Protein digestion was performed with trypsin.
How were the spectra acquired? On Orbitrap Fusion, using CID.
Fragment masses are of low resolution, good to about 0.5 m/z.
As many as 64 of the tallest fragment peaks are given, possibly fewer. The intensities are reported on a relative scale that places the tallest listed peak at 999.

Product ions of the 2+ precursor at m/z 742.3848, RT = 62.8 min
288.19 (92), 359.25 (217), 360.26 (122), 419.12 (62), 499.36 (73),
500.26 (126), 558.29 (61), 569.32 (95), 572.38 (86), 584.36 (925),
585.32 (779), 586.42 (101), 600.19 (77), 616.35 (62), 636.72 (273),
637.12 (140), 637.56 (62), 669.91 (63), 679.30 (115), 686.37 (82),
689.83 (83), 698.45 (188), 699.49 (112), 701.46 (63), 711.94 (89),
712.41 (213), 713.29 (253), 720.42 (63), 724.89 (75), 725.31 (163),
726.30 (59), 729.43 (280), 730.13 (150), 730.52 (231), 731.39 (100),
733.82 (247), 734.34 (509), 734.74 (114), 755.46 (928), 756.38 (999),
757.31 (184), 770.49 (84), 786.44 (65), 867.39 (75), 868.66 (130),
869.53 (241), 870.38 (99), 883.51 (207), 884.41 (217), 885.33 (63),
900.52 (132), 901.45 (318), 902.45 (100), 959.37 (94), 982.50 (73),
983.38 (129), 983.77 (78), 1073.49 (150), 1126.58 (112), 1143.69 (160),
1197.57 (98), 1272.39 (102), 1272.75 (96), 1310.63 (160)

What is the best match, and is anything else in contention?
LVEC(+57.02)NIGNPQALR (near certain)

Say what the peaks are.
288.19: y2+, 359.25: y3+, 584.36: y5+, 616.35: b5+, 698.45: y6+, 699.49: y6+ isotope, 701.46: a6+, 712.41: b6-NH3+, 729.43: b6+, 734.34: prec-NH3++, 755.46: y7+, 786.44: b7+, 868.66: y8+, 883.51: b8-NH3+, 900.52: b8+, 982.50: y9+